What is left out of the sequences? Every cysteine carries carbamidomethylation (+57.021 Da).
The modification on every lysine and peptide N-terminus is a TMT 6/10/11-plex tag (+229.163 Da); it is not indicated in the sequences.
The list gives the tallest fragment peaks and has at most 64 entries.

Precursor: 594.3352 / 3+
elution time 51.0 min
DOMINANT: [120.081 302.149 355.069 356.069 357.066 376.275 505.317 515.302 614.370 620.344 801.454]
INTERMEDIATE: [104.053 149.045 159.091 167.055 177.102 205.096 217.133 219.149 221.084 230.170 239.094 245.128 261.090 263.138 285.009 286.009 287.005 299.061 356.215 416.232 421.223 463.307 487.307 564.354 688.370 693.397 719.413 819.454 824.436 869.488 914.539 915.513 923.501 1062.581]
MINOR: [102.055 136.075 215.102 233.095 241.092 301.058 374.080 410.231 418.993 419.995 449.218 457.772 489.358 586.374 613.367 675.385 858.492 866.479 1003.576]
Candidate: DAVVPFGFVDEK
Estimated probability: 99%
Theoretical neutral mass: 1779.9813 Da
Mass error: +1.4 ppm
Explained intensity: 52%
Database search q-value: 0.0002
From protein: Amino acid ABC transporter substrate-binding protein (DQK91_12575, A0A6P1ZHA6)
Position in protein: 42-53
Species: Oceanidesulfovibrio marinus
Residues the ladder does not order: D1-A2, P5-F6
Annotated peaks:
102.06,imm E
120.08,imm F
177.10,internal FG-CO
205.10,internal FG
215.10,internal VD
217.13,internal PF-CO
230.17,tag ion
245.13,internal PF
302.15,internal PFG
376.28,y_1
416.23,b_2
449.22,internal PFGF
487.31,a_3
505.32,y_2
515.30,b_3
586.37,a_4
614.37,b_4
620.34,y_3
719.41,y_4
858.49,b_6
866.48,y_5
915.51,b_7
923.50,y_6
1062.58,b_8

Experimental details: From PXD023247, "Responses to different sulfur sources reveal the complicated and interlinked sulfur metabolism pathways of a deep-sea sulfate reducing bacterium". Species sampled: Oceanidesulfovibrio marinus. The peptides result from digestion with trypsin. Setup: Q Exactive Plus, HCD.